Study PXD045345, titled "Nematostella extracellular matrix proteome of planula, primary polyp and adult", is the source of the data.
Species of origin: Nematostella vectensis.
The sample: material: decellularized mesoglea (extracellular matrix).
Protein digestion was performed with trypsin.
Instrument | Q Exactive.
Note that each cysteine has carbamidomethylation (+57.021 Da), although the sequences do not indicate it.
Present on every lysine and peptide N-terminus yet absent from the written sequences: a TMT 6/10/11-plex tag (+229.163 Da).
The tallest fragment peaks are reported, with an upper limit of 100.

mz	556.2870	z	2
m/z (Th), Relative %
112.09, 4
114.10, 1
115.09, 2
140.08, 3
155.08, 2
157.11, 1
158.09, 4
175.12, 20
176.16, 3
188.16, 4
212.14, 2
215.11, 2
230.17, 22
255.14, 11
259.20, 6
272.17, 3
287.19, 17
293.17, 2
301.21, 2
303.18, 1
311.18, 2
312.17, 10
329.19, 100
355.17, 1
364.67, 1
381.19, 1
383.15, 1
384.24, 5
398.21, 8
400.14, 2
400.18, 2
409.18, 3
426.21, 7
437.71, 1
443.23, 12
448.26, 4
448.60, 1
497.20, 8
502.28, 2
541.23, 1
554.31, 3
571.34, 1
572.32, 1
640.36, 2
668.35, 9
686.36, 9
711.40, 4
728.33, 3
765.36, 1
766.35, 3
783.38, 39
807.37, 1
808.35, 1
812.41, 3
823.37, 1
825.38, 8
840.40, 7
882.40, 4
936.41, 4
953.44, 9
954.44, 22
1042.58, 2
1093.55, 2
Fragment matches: {"y1": 175.12, "y2": 272.17, "y3": 329.19, "y7": 728.33, "y7++": 364.67, "y8": 825.38, "b1": 287.19, "b2": 384.24, "b4": 554.31, "b5": 668.35, "b6": 783.38, "b7": 840.40, "y1-H2O": 157.11, "y1-NH3": 158.09, "y2-NH3": 255.14, "y3-H2O": 311.18, "y3-NH3": 312.17, "y4-H2O": 426.21, "y5-NH3": 541.23, "y8-H2O": 807.37, "y8-NH3": 808.35, "b6-NH3": 766.35, "b7-NH3": 823.37, "a1": 259.20, "a5": 640.36, "a7": 812.41, "int. GP": 155.08, "int. P[+15.9949]GND": 400.14, "int. PP[+15.9949]GND": 497.20, "immonium R-NH3": 112.09, "tag ion": 230.17}
Rank 1: GPP[+15.9949]GNDGPR
Confidence: favoured
Measured neutral mass: 1110.559 Da